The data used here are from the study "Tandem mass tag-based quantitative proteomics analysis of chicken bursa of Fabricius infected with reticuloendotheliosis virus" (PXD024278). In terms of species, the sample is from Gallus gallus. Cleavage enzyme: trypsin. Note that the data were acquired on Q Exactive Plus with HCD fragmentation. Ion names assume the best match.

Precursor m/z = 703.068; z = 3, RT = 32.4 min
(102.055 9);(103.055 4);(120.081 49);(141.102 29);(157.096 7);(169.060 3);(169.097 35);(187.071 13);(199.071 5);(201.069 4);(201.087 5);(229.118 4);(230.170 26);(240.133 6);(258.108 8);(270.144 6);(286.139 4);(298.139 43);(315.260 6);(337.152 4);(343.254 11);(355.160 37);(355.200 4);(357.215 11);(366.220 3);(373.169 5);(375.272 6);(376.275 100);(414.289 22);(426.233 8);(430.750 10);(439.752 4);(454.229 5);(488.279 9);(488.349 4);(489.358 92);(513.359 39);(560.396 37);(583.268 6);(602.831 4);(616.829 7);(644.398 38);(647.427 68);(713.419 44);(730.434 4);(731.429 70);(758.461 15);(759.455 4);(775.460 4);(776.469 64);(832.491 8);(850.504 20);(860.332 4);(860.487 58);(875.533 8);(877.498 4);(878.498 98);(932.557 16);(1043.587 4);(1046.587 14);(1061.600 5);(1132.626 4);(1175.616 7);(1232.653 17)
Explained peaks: 376.28 = y1; 878.50 = b6; 489.36 = y2; 731.43 = b5; 647.43 = y4; 776.47 = y5; 860.49 = b6-H2O; 120.08 = F immonium; 713.42 = b5-H2O; 298.14 = internal PAE; 513.36 = b3; 644.40 = b4; 560.40 = y3; 355.16 = internal PAEG; 169.10 = internal PA; 141.10 = internal PA-CO; 230.17 = cleaved tag; 414.29 = b2; 850.50 = a6; 1232.65 = b10; 932.56 = y7; 758.46 = y5-H2O; 1046.59 = b8; 187.07 = internal EG; 343.25 = b1; 102.06 = E immonium; 875.53 = y6; 258.11 = internal AEG; 157.10 = internal GV; 583.27 = internal PAEGVE; 315.26 = a1; 1061.60 = y8; 201.09 = internal AE; 454.23 = internal PAEGV; 373.17 = internal GVES; 286.14 = internal EGV; 1043.59 = y8-H2O; 229.12 = internal VE; 169.06 = internal EG-H2O
Top hit: (tmt)-IAVMSFPAEGVESAIK(tmt) (0.99)
Modified residues: a TMT 6/10/11-plex tag on the N-terminus and a TMT 6/10/11-plex tag on K16
Elemental formula: C90[13C]8H161N19[15N]2O27S
Calculated monoisotopic mass: 2106.1801 Da
Intensity explained: 89%
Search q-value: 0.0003
From protein: Cyclin-G-associated kinase (GAK, A0A8V0YRN4)
Protein positions: 448-463
Neutral mass: 2106.182 Da
Order taken from the database: P7-A8